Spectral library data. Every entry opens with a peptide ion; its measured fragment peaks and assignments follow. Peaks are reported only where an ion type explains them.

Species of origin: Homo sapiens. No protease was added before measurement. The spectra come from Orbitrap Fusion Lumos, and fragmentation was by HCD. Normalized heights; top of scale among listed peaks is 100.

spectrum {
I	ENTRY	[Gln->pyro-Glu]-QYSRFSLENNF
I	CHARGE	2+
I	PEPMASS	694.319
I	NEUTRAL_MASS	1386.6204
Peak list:
120.081[72] F immonium
136.076[29] Y immonium
166.086[42] y(1)
201.123[17] int. SL
518.233[18] b(4)
752.337[23] b(6)
837.428[44] a(7)
865.424[75] b(7)
966.473[40] a(8)
994.465[100] b(8)
1108.508[68] b(9)
}
Est. probability: 99%

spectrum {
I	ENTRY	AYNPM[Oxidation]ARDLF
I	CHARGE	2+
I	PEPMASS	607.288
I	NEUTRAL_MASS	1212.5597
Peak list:
120.081[8] F immonium
136.076[39] Y immonium
166.086[12] y(1)
207.113[66] a(2)
235.108[36] b(2)
245.096[3] int. PM[Oxidation]
278.113[13] int. YN
332.124[3] b(3)-NH3
349.151[8] b(3)
401.216[12] y(7)-CH4SO²⁺
433.215[51] y(7)²⁺
481.232[3] y(8)-H2O²⁺
481.726[3] y(8)-NH3²⁺
490.239[4] y(8)²⁺
550.301[3] y(4)
587.261[2] int. PM[Oxidation]ARD
621.337[13] y(5)
700.346[5] int. PM[Oxidation]ARDL
704.374[4] y(6)-CH4SO
768.372[8] y(6)
801.426[59] y(7)-CH4SO
865.424[100] y(7)
915.468[21] y(8)-CH4SO
935.401[4] b(8)
962.443[3] y(8)-NH3
979.467[29] y(8)
1048.489[3] b(9)
}
Est. probability: 99%

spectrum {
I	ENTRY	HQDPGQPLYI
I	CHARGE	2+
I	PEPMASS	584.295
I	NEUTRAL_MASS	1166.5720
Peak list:
110.071[5] H immonium
132.102[5] y(1)
136.076[41] Y immonium
183.149[17] int. PL-CO
211.144[11] int. PL
226.119[5] int. QP
266.125[6] b(2)
268.116[3] b(5)²⁺
283.140[4] int. PGQ
295.165[28] y(2)
332.146[16] b(6)²⁺
363.141[3] b(3)-H2O
374.208[6] int. PLY
380.672[15] b(7)²⁺
381.152[12] b(3)
505.302[10] y(4)
535.225[5] b(5)
635.292[3] a(6)
663.285[100] b(6)
845.427[7] a(8)
856.392[4] b(8)-NH3
873.422[46] b(8)
1008.493[2] a(9)
1036.491[5] b(9)
}
Est. probability: 99%

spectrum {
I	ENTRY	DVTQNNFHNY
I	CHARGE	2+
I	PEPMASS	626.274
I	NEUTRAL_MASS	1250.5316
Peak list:
110.071[18] H immonium
120.081[11] F immonium
136.075[21] Y immonium
182.082[7] y(1)
187.108[100] a(2)
212.103[7] int. TQ-H2O
215.103[31] b(2)
230.114[15] int. TQ
252.109[8] int. HN
279.099[6] y(2)-NH3
296.125[7] y(2)
298.140[7] b(3)-H2O
316.150[5] b(3)
433.183[28] y(3)
510.718[6] y(8)-NH3²⁺
513.220[11] int. NNFH
519.225[6] y(8)²⁺
580.249[6] y(4)
694.293[11] y(5)
791.313[12] y(6)-NH3
808.340[43] y(6)
919.371[15] y(7)-NH3
936.399[18] y(7)
1020.415[15] y(8)-NH3
1037.441[34] y(8)
}
Est. probability: 99%

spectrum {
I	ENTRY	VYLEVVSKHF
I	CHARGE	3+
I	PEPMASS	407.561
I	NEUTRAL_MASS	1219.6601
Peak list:
110.071[10] H immonium
120.081[29] F immonium
136.076[100] Y immonium
166.086[18] y(1)
201.123[5] int. EV-CO
215.139[33] int. LE-CO
216.134[15] int. SK
225.123[4] int. LE-H2O
229.119[5] int. EV
235.144[31] a(2)
243.134[33] int. LE
249.160[67] int. YL-CO
263.140[7] b(2)
277.155[19] int. YL
285.135[7] y(2)-H2O
303.145[47] y(2)
315.203[4] int. VSK
335.183[5] int. SKH-H2O
342.202[7] int. LEV
353.193[4] int. SKH
414.225[6] y(7)-H2O²⁺
431.240[4] y(3)
479.772[6] y(8)²⁺
505.268[4] b(4)
518.272[19] y(4)
617.340[23] y(5)
716.410[23] y(6)
827.447[7] y(7)-H2O
845.453[19] y(7)
958.534[5] y(8)
}
Est. probability: 99%